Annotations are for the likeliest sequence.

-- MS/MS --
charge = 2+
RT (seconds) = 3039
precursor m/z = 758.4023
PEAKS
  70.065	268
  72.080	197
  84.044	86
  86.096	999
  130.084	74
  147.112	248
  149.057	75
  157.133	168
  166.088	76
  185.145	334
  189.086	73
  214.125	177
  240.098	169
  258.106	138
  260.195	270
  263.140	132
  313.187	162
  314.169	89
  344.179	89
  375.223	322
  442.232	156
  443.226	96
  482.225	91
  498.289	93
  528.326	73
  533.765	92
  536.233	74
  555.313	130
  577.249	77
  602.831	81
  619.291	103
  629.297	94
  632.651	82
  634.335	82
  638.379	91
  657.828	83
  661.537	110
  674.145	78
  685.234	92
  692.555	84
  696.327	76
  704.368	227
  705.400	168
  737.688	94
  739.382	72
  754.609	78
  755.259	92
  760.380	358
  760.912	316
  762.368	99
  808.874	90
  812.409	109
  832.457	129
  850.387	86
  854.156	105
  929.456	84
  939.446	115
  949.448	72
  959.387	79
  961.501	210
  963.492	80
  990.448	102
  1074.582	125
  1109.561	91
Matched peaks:
* 147.112 = y(1) +K
* 260.195 = y(2) +I
* 375.223 = y(3) +D
* 832.457 = y(7)
* 961.501 = y(8) +E
* 1074.582 = y(9) +L
* 314.169 = b(3) +LAE
* 442.232 = b(4) +Q
* 555.313 = b(5) +L
* 812.409 = b(7) +EQ
* 130.084 = y(1)-NH3
* 657.828 = y(11)-NH3²⁺
* 157.133 = a(2)
* 72.080 = imm(V)
* 84.044 = imm(E-H2O)
* 86.096 = imm(L/I)
Proposed peptide: LAEQLEQMVVDIK
How sure: 99%
Mods: none; Elemental formula: C66H114N16O22S; Error: -7.5 ppm; Intensity explained: 37%; Backbone bonds with an ion: 8 of 12; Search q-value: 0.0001; Precursor neutral mass: 1514.790 Da; Order taken from the database: L1-E3, M8-V10

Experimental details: The sample was prepared from Methylotuvimicrobium alcaliphilum 20Z. Conditions of this sample: material: cells; medium: Pi medium with methane. For digestion, trypsin was used. The mass spectrometer used for acquisition was 6550 iFunnel Q-TOF LC/MS.